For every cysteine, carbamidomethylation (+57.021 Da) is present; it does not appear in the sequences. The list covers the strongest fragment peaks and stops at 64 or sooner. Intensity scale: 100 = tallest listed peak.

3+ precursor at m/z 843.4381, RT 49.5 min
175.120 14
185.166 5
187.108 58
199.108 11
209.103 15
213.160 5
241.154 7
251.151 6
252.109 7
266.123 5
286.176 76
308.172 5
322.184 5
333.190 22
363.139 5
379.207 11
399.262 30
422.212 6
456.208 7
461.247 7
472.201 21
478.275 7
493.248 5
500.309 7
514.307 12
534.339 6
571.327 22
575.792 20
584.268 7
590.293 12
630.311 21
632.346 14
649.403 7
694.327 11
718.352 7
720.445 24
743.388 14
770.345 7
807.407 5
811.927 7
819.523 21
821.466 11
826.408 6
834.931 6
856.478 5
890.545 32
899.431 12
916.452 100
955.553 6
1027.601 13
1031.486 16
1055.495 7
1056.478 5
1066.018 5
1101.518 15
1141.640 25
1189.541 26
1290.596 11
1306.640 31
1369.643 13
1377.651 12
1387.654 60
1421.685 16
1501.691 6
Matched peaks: int. VI-CO at 185.166, b2 at 187.108, int. PT at 199.108, int. HA at 209.103, int. VI at 213.160, int. LH at 251.151, int. HN at 252.109, b3 at 286.176, int. HAV at 308.172, y2 at 333.190, int. HAVA at 379.207, b4 at 399.262, int. VAHN at 422.212, int. PTQE at 456.208, y3 at 461.247, int. PTGTD at 472.201, b10(2+) at 514.307, b11(2+) at 571.327, int. PTQEQ at 584.268, y4 at 590.293, b6 at 649.403, y12(2+) at 694.327, y5 at 718.352, b7 at 720.445, int. PTQEQW at 770.345, b9 at 890.545, y7-NH3 at 899.431, y7 at 916.452, b10 at 1027.601, y8 at 1031.486, b11 at 1141.640, y10 at 1189.541, y11 at 1290.596, y12-H2O at 1369.643, y12 at 1387.654, y13 at 1501.691
Possible peptides:
#1 SVVILHAVAHNPTGTDPTQEQWK (99%)
PTMs: none
Mass error: +4.2 ppm
Observed mass: 2527.292 Da

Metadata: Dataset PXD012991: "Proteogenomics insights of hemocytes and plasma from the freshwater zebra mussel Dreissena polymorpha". Species sampled: Dreissena polymorpha. Digestion protease: trypsin. The data come from Q Exactive.